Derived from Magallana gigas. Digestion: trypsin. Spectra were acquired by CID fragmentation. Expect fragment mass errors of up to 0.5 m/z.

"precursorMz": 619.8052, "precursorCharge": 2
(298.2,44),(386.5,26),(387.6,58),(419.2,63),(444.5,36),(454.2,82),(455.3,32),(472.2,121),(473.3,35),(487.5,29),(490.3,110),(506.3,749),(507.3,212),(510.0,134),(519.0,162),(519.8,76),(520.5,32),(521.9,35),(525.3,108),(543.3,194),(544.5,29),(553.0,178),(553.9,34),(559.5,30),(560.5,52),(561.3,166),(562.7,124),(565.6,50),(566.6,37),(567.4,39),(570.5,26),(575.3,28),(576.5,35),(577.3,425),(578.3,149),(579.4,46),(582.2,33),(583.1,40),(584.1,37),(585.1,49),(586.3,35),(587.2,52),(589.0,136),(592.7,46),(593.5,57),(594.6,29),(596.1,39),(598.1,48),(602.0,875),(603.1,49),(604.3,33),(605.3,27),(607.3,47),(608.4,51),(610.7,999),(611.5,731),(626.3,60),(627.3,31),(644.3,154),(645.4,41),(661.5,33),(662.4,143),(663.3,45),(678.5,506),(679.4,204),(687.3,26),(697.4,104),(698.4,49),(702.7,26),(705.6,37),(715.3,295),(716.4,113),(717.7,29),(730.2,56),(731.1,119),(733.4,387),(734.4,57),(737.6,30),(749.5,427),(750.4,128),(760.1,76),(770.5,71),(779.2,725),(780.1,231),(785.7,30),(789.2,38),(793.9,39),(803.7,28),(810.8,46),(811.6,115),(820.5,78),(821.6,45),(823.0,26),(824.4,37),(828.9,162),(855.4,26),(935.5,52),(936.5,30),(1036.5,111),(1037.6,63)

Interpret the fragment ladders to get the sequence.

For precursor m/z 619.8052 and charge 2+: neutral mass 1237.596 Da.

From the C-terminus, the y series, with water plus one proton (19.018) as its origin:
y 506.3: +487.3 = residues left unassigned
y 577.3: +71.0 = A
y 678.5: +101.2 = T
y 749.5: +71.0 = A
y 820.5: +71.0 = A
y 935.5: +115.0 = D
y 1036.5: +101.0 = T
Difference between MH+ and the last y ion: 202.1 = perhaps A + M, or D + S, or T + T (order unknown)

b series, read from the N-terminus, beginning at a proton (1.007):
b 419.2: +418.2 = residues left unassigned
b 490.3: +71.1 = A
b 561.3: +71.0 = A
b 662.4: +101.1 = T
b 733.4: +71.0 = A
Delta mass, final b ion to full peptide (MH+ minus water): 487.2 = residues left unassigned

From these steps alone: [202.1 Da]TDAATA[487.3 Da].

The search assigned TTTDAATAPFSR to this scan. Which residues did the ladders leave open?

TT accounts for the 202.1 gap (calc. 202.095).
PFSR accounts for the 487.3 gap (calc. 487.254).
Whole peptide: calculated 1237.594 Da, measured 1237.596.

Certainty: 99%
Labelled peaks: 419.2 = b4, 472.2 = b5-H2O, 473.3 = b5-H2O isotope, 490.3 = b5, 506.3 = y4, 507.3 = y4 isotope, 519.0 = y10++, 543.3 = b6-H2O, 544.5 = b6-H2O isotope, 561.3 = b6, 577.3 = y5, 578.3 = y5 isotope, 610.7 = parent-H2O++, 644.3 = b7-H2O, 645.4 = b7-H2O isotope, 662.4 = b7, 663.3 = b7 isotope, 678.5 = y6, 679.4 = y6 isotope, 715.3 = b8-H2O, 716.4 = b8-H2O isotope, 733.4 = b8, 734.4 = b8 isotope, 749.5 = y7, 750.4 = y7 isotope, 820.5 = y8, 821.6 = y8 isotope, 935.5 = y9, 936.5 = y9 isotope, 1036.5 = y10, 1037.6 = y10 isotope